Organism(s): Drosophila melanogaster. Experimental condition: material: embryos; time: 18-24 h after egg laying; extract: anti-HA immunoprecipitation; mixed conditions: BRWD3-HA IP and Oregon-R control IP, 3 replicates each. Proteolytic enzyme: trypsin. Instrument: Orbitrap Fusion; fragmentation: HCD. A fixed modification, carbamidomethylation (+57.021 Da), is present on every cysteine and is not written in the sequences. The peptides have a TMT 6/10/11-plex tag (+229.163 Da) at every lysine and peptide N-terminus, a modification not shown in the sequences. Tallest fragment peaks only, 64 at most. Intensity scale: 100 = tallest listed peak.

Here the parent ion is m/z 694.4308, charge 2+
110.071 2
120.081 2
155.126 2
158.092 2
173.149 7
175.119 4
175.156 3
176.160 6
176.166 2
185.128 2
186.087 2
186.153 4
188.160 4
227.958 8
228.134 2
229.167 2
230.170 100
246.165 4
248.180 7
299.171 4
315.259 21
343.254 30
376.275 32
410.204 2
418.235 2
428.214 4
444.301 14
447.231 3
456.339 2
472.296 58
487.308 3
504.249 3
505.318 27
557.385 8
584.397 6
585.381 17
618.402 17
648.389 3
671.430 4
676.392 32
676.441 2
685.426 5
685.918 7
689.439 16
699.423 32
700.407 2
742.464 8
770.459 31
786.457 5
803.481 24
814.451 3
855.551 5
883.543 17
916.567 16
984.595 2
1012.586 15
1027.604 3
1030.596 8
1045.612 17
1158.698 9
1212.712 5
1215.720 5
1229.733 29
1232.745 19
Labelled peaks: [(376.275, "y1 +K"), (505.318, "y2 +E"), (618.402, "y3 +L"), (689.439, "y4 +A"), (803.481, "y5 +N"), (916.567, "y6 +I"), (1045.612, "y7 +E"), (343.254, "b1 +L"), (472.296, "b2 +E"), (585.381, "b3 +I"), (699.423, "b4 +N"), (770.459, "b5 +A"), (883.543, "b6 +L"), (1012.586, "b7 +E"), (487.308, "y2-H2O"), (671.430, "y4-H2O"), (786.457, "y5-NH3"), (1027.604, "y7-H2O"), (315.259, "a1"), (444.301, "a2"), (557.385, "a3"), (742.464, "a5"), (855.551, "a6"), (984.595, "a7"), (685.426, "prec-H2O²⁺"), (685.918, "prec-NH3²⁺"), (158.092, "internal-NA-CO"), (185.128, "internal-AL"), (186.087, "internal-NA"), (228.134, "internal-IN"), (299.171, "internal-INA"), (428.214, "internal-EINA"), (230.170, "intact tag")]
Suggested sequence: LEINALEK
Certainty: 0.99
Formula: C57[13C]8H112N12[15N]2O18; Calculated mass: 1386.8488 Da; Backbone bonds with an ion: 7 of 7; Observed mass: 1386.847 Da